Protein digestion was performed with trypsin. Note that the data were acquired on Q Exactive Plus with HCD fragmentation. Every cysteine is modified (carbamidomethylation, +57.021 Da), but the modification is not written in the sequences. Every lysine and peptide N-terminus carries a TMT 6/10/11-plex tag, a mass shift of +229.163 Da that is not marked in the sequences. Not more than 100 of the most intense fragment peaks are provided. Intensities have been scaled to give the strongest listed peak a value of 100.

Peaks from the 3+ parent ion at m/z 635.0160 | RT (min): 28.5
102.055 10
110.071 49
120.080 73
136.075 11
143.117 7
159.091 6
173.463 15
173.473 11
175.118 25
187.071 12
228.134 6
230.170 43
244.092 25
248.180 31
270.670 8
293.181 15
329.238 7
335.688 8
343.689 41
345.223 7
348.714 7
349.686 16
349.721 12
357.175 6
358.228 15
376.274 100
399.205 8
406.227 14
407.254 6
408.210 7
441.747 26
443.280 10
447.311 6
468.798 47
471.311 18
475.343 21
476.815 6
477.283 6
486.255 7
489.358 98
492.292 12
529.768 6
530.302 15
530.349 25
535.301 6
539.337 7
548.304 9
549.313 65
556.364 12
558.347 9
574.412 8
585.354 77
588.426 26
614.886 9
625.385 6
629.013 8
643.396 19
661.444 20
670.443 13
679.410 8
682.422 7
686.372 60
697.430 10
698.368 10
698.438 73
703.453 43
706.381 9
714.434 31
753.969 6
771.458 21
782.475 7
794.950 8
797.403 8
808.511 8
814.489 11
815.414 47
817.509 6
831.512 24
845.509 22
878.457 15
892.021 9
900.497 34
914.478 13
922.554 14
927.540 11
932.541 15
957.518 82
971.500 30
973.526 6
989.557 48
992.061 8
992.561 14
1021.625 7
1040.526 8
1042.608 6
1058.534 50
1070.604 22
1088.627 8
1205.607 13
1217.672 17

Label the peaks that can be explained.
175.118 [y1 +R]; 345.223 [y3 +AV]; 492.292 [y4 +F]; 549.313 [y5 +G]; 686.372 [y6 +H]; 343.689 [y6++]; 815.414 [y7 +E]; 408.210 [y7++]; 914.478 [y8 +V]; 971.500 [y9 +G]; 486.255 [y9++]; 1058.534 [y10 +S]; 529.768 [y10++]; 1205.607 [y11 +F]; 358.228 [b1 +Q]; 471.311 [b2 +I]; 585.354 [b3 +N]; 698.438 [b4 +L]; 845.509 [b5 +F]; 932.541 [b6 +S]; 989.557 [b7 +G]; 1088.627 [b8 +V]; 1217.672 [b9 +E]; 706.381 [b11++ +HG]; 797.403 [y7-H2O]; 399.205 [y7-H2O++]; 1040.526 [y10-H2O]; 670.443 [a4]; 817.509 [a5]; 629.013 [parent-H2O+++]; 228.134 [int(IN)]; 102.055 [imm. E]; 110.071 [imm. H]; 120.080 [imm. F]; 230.170 [tag ion]

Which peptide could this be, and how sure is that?
QINLFSGVEHGFAVR
How sure: 99%

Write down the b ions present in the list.
b1, b2, b3, b4, b5, b6, b7, b8, b9 and b11.

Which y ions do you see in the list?
y1, y3, y4, y5, y6, y7, y8, y9, y10 and y11.

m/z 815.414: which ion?
Peak m/z 815.414 -> y7: the last 7 residues (EHGFAVR), charge 1+.